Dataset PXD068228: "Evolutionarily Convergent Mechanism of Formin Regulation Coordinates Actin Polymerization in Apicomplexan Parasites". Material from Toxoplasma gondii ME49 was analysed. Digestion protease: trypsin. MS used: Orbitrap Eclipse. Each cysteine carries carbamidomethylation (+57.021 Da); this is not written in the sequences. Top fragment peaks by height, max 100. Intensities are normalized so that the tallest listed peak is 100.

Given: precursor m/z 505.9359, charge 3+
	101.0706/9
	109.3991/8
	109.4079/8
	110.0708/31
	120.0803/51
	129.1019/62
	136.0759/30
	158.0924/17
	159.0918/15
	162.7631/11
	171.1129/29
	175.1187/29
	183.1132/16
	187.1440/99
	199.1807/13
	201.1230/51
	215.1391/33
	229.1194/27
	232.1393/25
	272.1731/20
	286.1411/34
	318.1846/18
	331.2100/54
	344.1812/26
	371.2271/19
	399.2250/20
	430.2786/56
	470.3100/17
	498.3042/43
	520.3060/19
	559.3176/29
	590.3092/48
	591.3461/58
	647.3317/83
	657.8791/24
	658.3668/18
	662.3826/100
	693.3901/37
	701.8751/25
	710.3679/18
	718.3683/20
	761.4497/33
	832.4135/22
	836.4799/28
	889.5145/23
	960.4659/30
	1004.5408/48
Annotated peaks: 175.12 y1 +R, 232.14 y2 +G, 331.21 y3 +V, 430.28 y4 +V, 590.31 y5 +C, 647.33 y6 +G, 718.37 y7 +A, 832.41 y8 +N, 960.47 y10 +GA, 215.14 b2 +TI, 344.18 b3 +E, 158.09 y1-NH3, 187.14 a2
Rank 1: TIEVLGANAGCVVGR (firm, 99%)
PTMs: only the fixed ones
Calculated mass: 1514.7875 Da
Mass error: -1.1 ppm
Intensity explained: 35%
From protein: Peptidase M16, alpha subunit, putative (TGME49_202680, S8GED8)
Residues: 195-209
Probably co-isolated: LGDILDQVAAASSKK [z=3] - 171.11 b2, 286.14 b3, 399.23 b4, 520.31 y5, 591.35 y6, 662.38 y7, 761.45 y8, 889.51 y9, 1004.54 y10